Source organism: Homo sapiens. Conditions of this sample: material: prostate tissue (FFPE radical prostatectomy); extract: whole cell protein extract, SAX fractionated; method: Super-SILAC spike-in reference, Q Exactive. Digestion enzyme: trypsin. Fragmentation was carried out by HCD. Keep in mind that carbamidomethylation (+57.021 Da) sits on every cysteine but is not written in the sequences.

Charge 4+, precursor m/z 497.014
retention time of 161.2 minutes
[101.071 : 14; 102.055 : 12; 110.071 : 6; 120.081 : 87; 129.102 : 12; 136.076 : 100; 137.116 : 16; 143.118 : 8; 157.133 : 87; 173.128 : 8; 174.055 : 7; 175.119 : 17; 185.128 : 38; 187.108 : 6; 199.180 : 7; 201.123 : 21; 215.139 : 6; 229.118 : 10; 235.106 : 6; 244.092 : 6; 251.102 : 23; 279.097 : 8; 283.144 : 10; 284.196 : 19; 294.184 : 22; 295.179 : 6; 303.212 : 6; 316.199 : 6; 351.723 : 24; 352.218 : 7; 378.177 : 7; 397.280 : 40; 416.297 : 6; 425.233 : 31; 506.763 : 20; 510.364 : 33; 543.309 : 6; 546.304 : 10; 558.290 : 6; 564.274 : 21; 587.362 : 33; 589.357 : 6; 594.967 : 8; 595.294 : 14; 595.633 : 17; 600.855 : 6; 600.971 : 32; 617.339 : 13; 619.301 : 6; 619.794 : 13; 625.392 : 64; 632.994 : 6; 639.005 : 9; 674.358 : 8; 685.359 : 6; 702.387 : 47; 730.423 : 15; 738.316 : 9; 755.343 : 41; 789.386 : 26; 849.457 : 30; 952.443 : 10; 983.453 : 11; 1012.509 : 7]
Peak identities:
m/z 175.12: y(1) +R
m/z 303.21: y(2) +K
m/z 416.30: y(3) +L
m/z 587.36: y(5) +GN
m/z 294.18: y(5)++
m/z 702.39: y(6) +D
m/z 849.46: y(7) +F
m/z 425.23: y(7)++
m/z 506.76: y(8)++ +Y
m/z 564.27: y(9)++ +D
m/z 600.97: y(14)+++
m/z 185.13: b(2) +AL
m/z 617.34: b(5) +ERF
m/z 730.42: b(6) +L
m/z 685.36: y(6)-NH3
m/z 619.30: y(10)-H2O++
m/z 619.79: y(10)-NH3++
m/z 157.13: a(2)
m/z 244.09: int. QD
m/z 251.10: int. DY-CO
m/z 279.10: int. DY
m/z 546.30: int. LERF
m/z 101.07: immonium Q
m/z 102.06: immonium E
m/z 120.08: immonium F
m/z 136.08: immonium Y
Putative IDs: {"ALERFLQDYFDGNLKR": 0.99}
Modified residues: none | Elemental formula: C90H137N25O26 | From protein: Protein disulfide-isomerase A3 (PDIA3, P30101) | Protein positions: 348-363 | Protein's organism: Homo sapiens | Observed mass: 1984.027 Da | Residues the ladder does not order: A1-L2, E3-F5, G12-N13